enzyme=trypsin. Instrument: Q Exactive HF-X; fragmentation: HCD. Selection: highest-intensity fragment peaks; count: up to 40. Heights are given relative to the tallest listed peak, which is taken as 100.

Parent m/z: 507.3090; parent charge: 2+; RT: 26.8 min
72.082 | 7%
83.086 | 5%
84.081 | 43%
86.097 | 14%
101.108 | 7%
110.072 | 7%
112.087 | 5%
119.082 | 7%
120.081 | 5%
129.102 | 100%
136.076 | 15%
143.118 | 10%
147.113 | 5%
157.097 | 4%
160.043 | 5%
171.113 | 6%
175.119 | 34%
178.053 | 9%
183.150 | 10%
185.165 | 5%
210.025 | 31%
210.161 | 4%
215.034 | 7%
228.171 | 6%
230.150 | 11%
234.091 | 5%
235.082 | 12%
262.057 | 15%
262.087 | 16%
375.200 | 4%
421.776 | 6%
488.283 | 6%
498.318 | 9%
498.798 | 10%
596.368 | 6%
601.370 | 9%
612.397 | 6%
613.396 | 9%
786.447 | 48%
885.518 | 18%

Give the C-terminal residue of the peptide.
Arginine, written R.

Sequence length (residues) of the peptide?
Number of residues: 9.

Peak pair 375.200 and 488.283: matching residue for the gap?
The gap equals 113.083 and corresponds to leucine or isoleucine (L/I), which has a residue mass of 113.084.

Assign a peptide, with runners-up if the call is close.
KVGQLIAER - 0.99

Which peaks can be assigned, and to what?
{"V immonium": 72.08, "K-NH3 immonium": 84.08, "L/I immonium": 86.10, "a(1)": 101.11, "R-NH3 immonium": 112.09, "y(1)": 175.12, "b(2)-H2O": 210.16, "b(2)": 228.17, "y(3)": 375.20, "y(4)": 488.28, "precursor-NH3++": 498.80, "y(5)": 601.37, "y(7)": 786.45, "y(8)": 885.52}